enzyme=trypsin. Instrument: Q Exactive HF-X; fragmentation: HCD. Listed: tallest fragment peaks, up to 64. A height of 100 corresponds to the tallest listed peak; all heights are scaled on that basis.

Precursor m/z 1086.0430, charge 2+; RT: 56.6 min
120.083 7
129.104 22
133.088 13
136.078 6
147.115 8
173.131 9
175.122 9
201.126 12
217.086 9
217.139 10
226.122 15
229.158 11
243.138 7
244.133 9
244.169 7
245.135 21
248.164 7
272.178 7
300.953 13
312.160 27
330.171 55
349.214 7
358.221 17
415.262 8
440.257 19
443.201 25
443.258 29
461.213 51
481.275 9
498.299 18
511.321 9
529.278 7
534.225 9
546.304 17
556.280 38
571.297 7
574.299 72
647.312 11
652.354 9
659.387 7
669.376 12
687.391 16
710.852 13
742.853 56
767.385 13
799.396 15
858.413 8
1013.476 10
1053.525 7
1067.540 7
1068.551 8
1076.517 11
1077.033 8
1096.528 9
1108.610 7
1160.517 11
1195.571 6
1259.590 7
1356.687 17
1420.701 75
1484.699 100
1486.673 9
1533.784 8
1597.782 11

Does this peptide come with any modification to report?
Yes. To be listed: oxidation on M10 and oxidation on M12.

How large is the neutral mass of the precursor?
Neutral mass = 2 × (m/z − 1.00728) = 2170.071 Da.

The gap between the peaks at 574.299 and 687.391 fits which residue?
The match is leucine or isoleucine (L/I): gap 113.092, residue mass 113.084.

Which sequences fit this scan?
ISELMLPQVM(+15.99)VM(+15.99)DMTATTK (confidence 98%)

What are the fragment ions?
y(13) (1484.699), y(13)-CH4SO (1420.701), b(5) (574.299), y(13)++ (742.853), b(3) (330.171), int SELM (461.213), b(4) (443.258), b(3)-H2O (312.160), y(1)-H2O (129.104), int LM (245.135), int LML (358.221), a(5) (546.304), b(6) (687.391), y(14)++ (799.396), int PQ (226.122), y(13)-CH4SO++ (710.852), b(2) (201.126), b(6)-H2O (669.376), y(14) (1597.782), y(10) (1160.517), int LM-CO (217.139), y(9) (1013.476), int SE (217.086), a(2) (173.131), y(1) (147.115), y(14)-CH4SO (1533.784), p-H2O++ (1077.033), a(4) (415.262), int EL (243.138), y(11) (1259.590), int PQVM(+15.99)V (571.297), y(3) (349.214), a(6) (659.387), y(2) (248.164)

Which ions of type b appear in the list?
b2, b3, b4, b5 and b6.

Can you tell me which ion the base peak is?
m/z 1484.699, ion y(13), the last 13 residues (PQVMVMDMTATTK), charge 1+.

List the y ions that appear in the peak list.
y1, y2, y3, y9, y10, y11, y13 and y14.